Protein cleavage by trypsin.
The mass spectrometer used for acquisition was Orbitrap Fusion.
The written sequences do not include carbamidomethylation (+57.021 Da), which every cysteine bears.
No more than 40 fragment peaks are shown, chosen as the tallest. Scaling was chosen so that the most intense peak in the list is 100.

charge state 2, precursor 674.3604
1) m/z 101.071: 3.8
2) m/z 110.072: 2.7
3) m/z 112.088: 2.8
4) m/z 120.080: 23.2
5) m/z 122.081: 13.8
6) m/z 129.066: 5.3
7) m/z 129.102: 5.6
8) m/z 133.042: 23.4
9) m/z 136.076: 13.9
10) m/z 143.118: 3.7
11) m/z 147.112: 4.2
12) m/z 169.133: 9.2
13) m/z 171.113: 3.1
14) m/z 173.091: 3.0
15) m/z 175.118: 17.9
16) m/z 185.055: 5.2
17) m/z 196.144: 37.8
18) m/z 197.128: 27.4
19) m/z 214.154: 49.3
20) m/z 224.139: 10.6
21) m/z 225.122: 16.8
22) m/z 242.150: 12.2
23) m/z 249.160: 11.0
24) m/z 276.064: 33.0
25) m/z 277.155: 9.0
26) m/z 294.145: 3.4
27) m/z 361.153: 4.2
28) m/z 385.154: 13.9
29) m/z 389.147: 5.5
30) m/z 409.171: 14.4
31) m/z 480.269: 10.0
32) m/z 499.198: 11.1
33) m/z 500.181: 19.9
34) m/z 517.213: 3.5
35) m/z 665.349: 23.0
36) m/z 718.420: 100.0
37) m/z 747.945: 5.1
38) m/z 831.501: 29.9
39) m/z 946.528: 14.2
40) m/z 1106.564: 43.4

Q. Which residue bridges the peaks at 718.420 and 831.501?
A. Here the gap is 113.081, a match for leucine or isoleucine (L/I) with its residue mass of 113.084.

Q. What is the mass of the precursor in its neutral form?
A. 1346.706 Da, calculated as (m/z − 1.00728) × 2.

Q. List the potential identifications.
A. QICDIPSFLVR
Match confidence: very strong

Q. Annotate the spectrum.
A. a1 at 101.071 | Imm-R-NH3 at 112.088 | Imm-F at 120.080 | Imm-C(cam) at 133.042 | y1 at 175.118 | a2 at 214.154 | b2-H2O at 224.139 | b2-NH3 at 225.122 | b2 at 242.150 | int. CD at 276.064 | b3-NH3 at 385.154 | int. ICD at 389.147 | b4-H2O at 499.198 | b4-NH3 at 500.181 | b4 at 517.213 | precursor-H2O++ at 665.349 | y6 at 718.420 | y7 at 831.501 | y8 at 946.528 | y9 at 1106.564